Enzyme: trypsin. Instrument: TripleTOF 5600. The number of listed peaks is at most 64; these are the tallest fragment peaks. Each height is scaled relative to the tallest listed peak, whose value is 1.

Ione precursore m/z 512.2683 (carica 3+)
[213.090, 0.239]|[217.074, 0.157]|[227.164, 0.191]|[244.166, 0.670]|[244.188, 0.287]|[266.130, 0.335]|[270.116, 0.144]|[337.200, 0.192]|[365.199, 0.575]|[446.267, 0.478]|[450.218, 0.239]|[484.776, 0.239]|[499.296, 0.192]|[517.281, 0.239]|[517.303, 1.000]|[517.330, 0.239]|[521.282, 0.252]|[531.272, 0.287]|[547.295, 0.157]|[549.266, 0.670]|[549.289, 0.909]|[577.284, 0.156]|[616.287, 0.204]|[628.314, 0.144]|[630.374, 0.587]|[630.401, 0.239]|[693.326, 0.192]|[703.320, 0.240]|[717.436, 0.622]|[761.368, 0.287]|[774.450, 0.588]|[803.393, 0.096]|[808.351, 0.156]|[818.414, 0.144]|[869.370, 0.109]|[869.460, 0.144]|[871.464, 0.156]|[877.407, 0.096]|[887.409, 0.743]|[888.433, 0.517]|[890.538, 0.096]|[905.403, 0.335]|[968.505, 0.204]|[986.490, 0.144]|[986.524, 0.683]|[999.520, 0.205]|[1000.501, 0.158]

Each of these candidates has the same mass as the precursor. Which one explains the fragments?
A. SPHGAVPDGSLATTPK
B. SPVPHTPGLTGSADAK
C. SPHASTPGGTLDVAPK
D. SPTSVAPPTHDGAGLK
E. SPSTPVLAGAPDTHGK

A, peptide SPHGAVPDGSLATTPK. Totals of matched b and y ions: 11 for A, 0 for B, 1 for C, 0 for D and 0 for E.

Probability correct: 99%
Peak annotations: {"int PD": 213.09, "y2": 244.17, "int HGA": 266.13, "int PDG": 270.12, "int HGAV": 365.20, "y4": 446.27, "b5": 450.22, "y10-H2O²⁺": 484.78, "y5-H2O": 499.30, "y5": 517.30, "a6": 521.28, "b6-H2O": 531.27, "b6": 549.29, "b7-H2O": 628.31, "y6": 630.37, "y7": 717.44, "b8": 761.37, "y8": 774.45, "b9": 818.41, "y9-H2O": 871.46, "b10-H2O": 887.41, "b10": 905.40, "y10-H2O": 968.51, "y10": 986.52, "b11-H2O": 1000.50}